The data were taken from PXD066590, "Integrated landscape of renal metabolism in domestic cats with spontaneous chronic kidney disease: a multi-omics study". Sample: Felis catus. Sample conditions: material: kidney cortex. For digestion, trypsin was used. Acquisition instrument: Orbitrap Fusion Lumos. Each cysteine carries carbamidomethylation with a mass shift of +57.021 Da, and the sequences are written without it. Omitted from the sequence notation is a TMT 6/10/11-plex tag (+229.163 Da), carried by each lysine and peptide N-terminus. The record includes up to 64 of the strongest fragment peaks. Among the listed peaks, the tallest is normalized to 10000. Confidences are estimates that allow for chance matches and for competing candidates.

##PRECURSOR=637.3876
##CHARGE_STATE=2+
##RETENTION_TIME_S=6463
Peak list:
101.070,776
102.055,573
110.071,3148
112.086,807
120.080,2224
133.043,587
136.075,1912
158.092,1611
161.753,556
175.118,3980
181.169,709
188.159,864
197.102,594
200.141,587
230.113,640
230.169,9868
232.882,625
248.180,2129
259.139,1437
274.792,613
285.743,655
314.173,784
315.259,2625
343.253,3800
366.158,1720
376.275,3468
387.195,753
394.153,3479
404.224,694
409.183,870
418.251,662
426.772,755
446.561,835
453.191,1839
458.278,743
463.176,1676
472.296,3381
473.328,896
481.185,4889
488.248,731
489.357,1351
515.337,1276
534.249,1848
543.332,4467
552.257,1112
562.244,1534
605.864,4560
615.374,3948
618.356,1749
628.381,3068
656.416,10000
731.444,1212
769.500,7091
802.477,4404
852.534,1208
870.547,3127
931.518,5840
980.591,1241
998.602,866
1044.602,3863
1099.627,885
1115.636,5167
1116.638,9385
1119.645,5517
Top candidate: LEALITQTR - secure, 99%
Elemental formula: C53[13C]4H101N14[15N]O17; Precursor mass error: +0.2 ppm; Explained intensity: 50%; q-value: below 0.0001; Neutral mass: 1272.761 Da; Order not shown by the fragments: none
Labelled peaks: 175.118 -> y(1), 404.224 -> y(3), 618.356 -> y(5), 731.444 -> y(6), 802.477 -> y(7), 931.518 -> y(8), 343.253 -> b(1), 472.296 -> b(2), 543.332 -> b(3), 656.416 -> b(4), 769.500 -> b(5), 870.547 -> b(6), 998.602 -> b(7), 158.092 -> y(1)-NH3, 259.139 -> y(2)-NH3, 387.195 -> y(3)-NH3, 488.248 -> y(4)-NH3, 852.534 -> b(6)-H2O, 980.591 -> b(7)-H2O, 315.259 -> a(1), 515.337 -> a(3), 628.381 -> p-H2O++, 230.113 -> int(TQ), 101.070 -> imm Q, 102.055 -> imm E, 112.086 -> imm R-NH3, 230.169 -> tag ion